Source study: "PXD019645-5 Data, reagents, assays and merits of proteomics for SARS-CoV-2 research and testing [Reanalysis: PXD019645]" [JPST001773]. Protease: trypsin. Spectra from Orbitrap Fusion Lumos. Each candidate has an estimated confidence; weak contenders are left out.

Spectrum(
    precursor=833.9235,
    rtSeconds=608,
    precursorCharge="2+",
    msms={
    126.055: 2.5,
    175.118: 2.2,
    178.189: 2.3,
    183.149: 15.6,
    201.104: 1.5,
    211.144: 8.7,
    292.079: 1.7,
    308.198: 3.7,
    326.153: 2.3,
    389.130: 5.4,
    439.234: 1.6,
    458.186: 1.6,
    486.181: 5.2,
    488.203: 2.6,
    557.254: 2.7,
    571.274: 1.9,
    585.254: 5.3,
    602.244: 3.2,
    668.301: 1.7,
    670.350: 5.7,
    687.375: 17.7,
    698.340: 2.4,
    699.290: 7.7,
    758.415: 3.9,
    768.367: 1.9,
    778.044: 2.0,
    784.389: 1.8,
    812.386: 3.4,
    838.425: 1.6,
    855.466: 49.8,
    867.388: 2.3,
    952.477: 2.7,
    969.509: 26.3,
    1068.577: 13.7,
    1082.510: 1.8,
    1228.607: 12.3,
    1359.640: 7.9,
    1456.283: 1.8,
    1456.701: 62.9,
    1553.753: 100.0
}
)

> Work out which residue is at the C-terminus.
Arginine, symbol R.

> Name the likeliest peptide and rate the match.
1. LPPMC(cam)VNPAPGGTISR [99%]

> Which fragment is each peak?
y(1): 175.118
a(2): 183.149
b(2): 211.144
int MC(cam): 292.079
b(3): 308.198
int PPM: 326.153
int PMC(cam): 389.130
b(4): 439.234
int PPMC(cam): 486.181
int PPMC(cam)V: 585.254
int PMC(cam)VN: 602.244
y(7)-NH3: 670.350
y(7): 687.375
b(6): 698.340
int PPMC(cam)VN: 699.290
y(8): 758.415
y(15)-H2O 2+: 768.367
b(7): 812.386
y(9): 855.466
y(10)-NH3: 952.477
y(10): 969.509
y(11): 1068.577
y(12): 1228.607
y(13): 1359.640
y(14): 1456.701
y(15): 1553.753

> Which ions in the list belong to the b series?
b2, b3, b4, b6 and b7.

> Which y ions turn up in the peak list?
y1, y7, y8, y9, y10, y11, y12, y13, y14 and y15.

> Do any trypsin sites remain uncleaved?
Missed sites: 0.